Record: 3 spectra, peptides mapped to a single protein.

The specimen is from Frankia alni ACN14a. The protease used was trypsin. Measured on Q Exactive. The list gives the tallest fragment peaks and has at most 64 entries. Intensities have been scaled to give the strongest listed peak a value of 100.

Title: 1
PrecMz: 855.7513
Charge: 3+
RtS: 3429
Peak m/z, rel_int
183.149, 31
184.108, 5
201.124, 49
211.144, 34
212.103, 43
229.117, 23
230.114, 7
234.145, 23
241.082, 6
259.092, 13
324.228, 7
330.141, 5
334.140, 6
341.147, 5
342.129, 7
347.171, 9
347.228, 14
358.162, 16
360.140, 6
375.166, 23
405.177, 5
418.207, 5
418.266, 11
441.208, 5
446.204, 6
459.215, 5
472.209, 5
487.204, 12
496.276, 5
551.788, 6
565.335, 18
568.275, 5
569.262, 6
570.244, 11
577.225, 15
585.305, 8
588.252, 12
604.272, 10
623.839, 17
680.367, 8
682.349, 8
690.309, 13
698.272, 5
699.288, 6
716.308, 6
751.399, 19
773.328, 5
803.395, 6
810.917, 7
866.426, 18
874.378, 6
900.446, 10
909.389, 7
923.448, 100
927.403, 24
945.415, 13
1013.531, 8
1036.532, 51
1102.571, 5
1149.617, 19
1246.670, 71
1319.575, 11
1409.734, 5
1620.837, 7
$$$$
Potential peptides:
  DIEETQGTAPNYPLIGDADFAISK (confidence 99%)
Fragment assignments: 183.15 [internal-PL-CO] | 184.11 [internal-PN-CO] | 201.12 [a2] | 211.14 [internal-PL] | 212.10 [internal-PN] | 229.12 [b2] | 230.11 [internal-TQ] | 234.15 [y2] | 241.08 [internal-EE-H2O] | 259.09 [internal-EE] | 324.23 [internal-PLI] | 334.14 [internal-ADF] | 342.13 [internal-EET-H2O] | 347.23 [y3] | 358.16 [b3] | 360.14 [internal-EET] | 375.17 [internal-PNY] | 405.18 [internal-ADFA] | 418.27 [y4] | 446.20 [internal-APNY] | 487.20 [b4] | 496.28 [internal-PLIGD] | 565.34 [y5] | 570.24 [b5-H2O] | 585.31 [internal-PNYPL] | 588.25 [b5] | 623.84 [y12++] | 680.37 [y6] | 699.29 [b6-NH3] | 716.31 [b6] | 751.40 [y7] | 773.33 [b7] | 810.92 [y15++] | 866.43 [y8] | 874.38 [b8] | 923.45 [y9] | 927.40 [b9-H2O] | 945.42 [b9] | 1036.53 [y10] | 1149.62 [y11] | 1246.67 [y12] | 1319.58 [b12] | 1409.73 [y13] | 1620.84 [y15]

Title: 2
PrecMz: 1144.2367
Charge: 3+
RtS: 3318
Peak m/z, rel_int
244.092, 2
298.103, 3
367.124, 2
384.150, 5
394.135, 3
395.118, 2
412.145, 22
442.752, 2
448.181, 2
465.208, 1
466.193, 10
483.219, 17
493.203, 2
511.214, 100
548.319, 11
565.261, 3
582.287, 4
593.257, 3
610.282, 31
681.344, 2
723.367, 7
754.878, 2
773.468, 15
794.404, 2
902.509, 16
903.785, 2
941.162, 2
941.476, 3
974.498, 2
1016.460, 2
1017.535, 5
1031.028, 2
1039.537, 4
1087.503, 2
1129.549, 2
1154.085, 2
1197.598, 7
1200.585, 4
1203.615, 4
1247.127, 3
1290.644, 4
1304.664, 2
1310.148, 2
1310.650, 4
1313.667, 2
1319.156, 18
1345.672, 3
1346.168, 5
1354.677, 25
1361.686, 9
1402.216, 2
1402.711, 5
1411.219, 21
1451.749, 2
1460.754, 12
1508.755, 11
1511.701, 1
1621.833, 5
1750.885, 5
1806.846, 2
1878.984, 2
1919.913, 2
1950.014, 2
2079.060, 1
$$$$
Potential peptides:
  (pyro)-QGENVVIAGSVSNDQAKEIFGTWDEPKPYIR (confidence 99%)
Fragment assignments: 244.09 [internal-EN] | 298.10 [b3] | 384.15 [a4] | 394.14 [b4-H2O] | 395.12 [b4-NH3] | 412.15 [b4] | 442.75 [y7-H2O++] | 483.22 [a5] | 493.20 [b5-H2O] | 511.21 [b5] | 548.32 [y4] | 582.29 [a6] | 593.26 [b6-NH3] | 610.28 [b6] | 681.34 [y11++] | 723.37 [b7] | 754.88 [y12++] | 773.47 [y6] | 794.40 [b8] | 902.51 [y7] | 1017.54 [y8] | 1031.03 [y17-NH3++] | 1039.54 [y17++] | 1154.09 [y19++] | 1197.60 [y20++] | 1203.62 [y9] | 1247.13 [y21++] | 1290.64 [y22++] | 1304.66 [y10] | 1310.15 [y23-H2O++] | 1310.65 [y23-NH3++] | 1319.16 [y23++] | 1345.67 [y24-H2O++] | 1346.17 [y24-NH3++] | 1354.68 [y24++] | 1361.69 [y11] | 1402.22 [y25-H2O++] | 1402.71 [y25-NH3++] | 1411.22 [y25++] | 1451.75 [y26-H2O++] | 1460.75 [y26++] | 1508.76 [y12] | 1621.83 [y13] | 1750.89 [y14] | 1878.98 [y15] | 1950.01 [y16]

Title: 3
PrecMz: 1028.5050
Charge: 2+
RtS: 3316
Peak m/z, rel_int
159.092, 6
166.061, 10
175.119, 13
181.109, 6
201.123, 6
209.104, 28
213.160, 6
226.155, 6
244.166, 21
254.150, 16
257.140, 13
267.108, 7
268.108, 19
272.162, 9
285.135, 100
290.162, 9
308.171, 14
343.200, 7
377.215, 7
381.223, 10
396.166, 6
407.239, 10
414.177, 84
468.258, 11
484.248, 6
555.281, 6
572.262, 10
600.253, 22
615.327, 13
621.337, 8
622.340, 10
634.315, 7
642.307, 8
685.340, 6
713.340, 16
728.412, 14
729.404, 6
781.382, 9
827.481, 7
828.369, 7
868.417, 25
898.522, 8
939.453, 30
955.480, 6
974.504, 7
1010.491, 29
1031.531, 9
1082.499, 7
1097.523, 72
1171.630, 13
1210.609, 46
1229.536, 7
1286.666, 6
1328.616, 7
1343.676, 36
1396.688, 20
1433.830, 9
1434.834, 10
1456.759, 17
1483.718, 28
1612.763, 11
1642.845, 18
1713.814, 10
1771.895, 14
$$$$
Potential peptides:
  FHEWIGDSWAVLFSHPK (confidence 99%)
Fragment assignments: 159.09 [immonium W] | 213.16 [internal-VL] | 226.16 [y2-H2O] | 244.17 [y2] | 257.14 [a2] | 267.11 [internal-HE] | 285.14 [b2] | 381.22 [y3] | 396.17 [b3-H2O] | 414.18 [b3] | 468.26 [y4] | 572.26 [a4] | 600.25 [b4] | 615.33 [y5] | 713.34 [b5] | 728.41 [y6] | 827.48 [y7] | 898.52 [y8] | 1171.63 [y10] | 1229.54 [b10] | 1286.67 [y11] | 1328.62 [b11] | 1343.68 [y12] | 1456.76 [y13] | 1642.85 [y14] | 1771.90 [y15]
Looks chimeric with: ASLATESWLSAASFQETTR (2+, m/z 1028.50): 175.12 [y1] | 272.16 [b3] | 343.20 [b4] | 377.22 [y3] | 634.32 [y5] | 781.38 [y6] | 868.42 [y7] | 939.45 [y8] | 1010.49 [y9] | 1097.52 [y10] | 1210.61 [y11] | 1396.69 [y12] | 1483.72 [y13] | 1612.76 [y14] | 1713.81 [y15]

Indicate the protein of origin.
Anti-oxydant protein, AhpC/TSA family (FRAAL0302, Q0RTW8).

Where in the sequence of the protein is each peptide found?
FHEWIGDSWAVLFSHPK (23-39), DIEETQGTAPNYPLIGDADFAISK (83-106), QGENVVIAGSVSNDQAKEIFGTWDEPKPYIR (182-212).

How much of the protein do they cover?
Of 219 residues, they cover 72 (33%).